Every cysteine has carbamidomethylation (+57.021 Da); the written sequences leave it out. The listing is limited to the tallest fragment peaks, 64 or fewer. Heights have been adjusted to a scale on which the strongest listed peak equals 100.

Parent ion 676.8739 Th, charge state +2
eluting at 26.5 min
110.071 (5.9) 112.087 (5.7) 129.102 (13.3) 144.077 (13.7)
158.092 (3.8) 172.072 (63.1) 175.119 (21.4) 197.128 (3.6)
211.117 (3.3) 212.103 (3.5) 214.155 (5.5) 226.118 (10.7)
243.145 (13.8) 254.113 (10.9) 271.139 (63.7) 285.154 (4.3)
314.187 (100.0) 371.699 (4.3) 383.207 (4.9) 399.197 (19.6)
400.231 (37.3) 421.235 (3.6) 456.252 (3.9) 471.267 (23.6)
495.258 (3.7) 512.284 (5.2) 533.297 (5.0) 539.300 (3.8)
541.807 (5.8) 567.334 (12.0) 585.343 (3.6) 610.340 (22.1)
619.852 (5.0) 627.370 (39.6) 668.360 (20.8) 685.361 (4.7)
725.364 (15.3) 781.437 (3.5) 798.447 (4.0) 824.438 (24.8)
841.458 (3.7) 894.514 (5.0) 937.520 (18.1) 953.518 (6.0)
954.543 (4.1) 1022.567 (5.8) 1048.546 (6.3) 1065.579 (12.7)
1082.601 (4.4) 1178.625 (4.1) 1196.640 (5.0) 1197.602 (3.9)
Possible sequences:
- NGVQLVDARPAGR	99%
Formula: C56H97N21O18
Calculated monoisotopic mass: 1351.7320 Da
From protein: Sulfurtransferase (SAMN04488557_2105, A0A1I7NGG5)
Position in protein: 188-200
Marked peaks: imm. R-NH3 at 112.087 | a(2) at 144.077 | y(1)-NH3 at 158.092 | b(2) at 172.072 | y(1) at 175.119 | internal PAG at 226.118 | a(3) at 243.145 | b(3)-NH3 at 254.113 | b(3) at 271.139 | internal GVQ at 285.154 | y(6)^2 at 314.187 | y(7)^2 at 371.699 | y(4)-NH3 at 383.207 | b(4) at 399.197 | y(4) at 400.231 | y(8)^2 at 421.235 | b(5)-NH3 at 495.258 | b(5) at 512.284 | y(10)-NH3^2 at 533.297 | y(5)-NH3 at 539.300 | y(10)^2 at 541.807 | y(6)-NH3 at 610.340 | y(12)^2 at 619.852 | y(6) at 627.370 | precursor-NH3^2 at 668.360 | y(7)-NH3 at 725.364 | y(8)-NH3 at 824.438 | y(8) at 841.458 | y(9)-NH3 at 937.520 | b(9) at 953.518 | y(9) at 954.543 | y(10)-NH3 at 1065.579 | y(10) at 1082.601 | b(12) at 1178.625

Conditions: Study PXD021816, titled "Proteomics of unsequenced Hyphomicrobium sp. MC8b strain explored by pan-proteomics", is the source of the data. The material is from Hyphomicrobium sp. MC8b. Experimental condition: strain: MC8b; material: cells; medium: mineral minimal medium; time: exponential phase; genome: PRJEB40967. Digestion: trypsin. Instrument for these spectra: Q Exactive HF.